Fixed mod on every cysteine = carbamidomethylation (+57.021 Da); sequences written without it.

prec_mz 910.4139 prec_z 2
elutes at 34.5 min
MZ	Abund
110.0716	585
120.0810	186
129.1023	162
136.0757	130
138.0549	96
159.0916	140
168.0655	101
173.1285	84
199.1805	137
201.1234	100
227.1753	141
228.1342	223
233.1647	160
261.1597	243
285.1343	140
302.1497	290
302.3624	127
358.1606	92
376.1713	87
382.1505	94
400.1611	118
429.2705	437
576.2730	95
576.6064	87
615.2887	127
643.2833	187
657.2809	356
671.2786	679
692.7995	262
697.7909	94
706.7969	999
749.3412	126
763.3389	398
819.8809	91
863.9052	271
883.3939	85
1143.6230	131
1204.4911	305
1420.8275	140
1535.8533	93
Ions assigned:
ion	m/z
Imm-H	110.0716
Imm-F	120.0810
Imm-Y	136.0757
internal LL-CO	199.1805
internal LL	227.1753
b2	228.1342
internal FDH	400.1611
a5	615.2887
b5	643.2833
b11++	671.2786
b12-H2O++	697.7909
b12++	706.7969
b13++	763.3389
b14++	819.8809
b10	1204.4911
Suggested sequence: INYDHPDSFDHALLY
Certainty: 0.90
Mods: none; Chemical formula: C84H114N20O26; Monoisotopic mass: 1818.8213 Da; Precursor error: -4.4 ppm; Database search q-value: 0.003; Stretches of unproven order: I1-N2, Y3-H5, P6-D10

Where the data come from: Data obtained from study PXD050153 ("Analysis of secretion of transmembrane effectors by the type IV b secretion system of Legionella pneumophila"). In terms of species, the sample is from Legionella pneumophila. Proteins were proteolysed with trypsin. MS2 spectra: HCD, acquired on Q Exactive.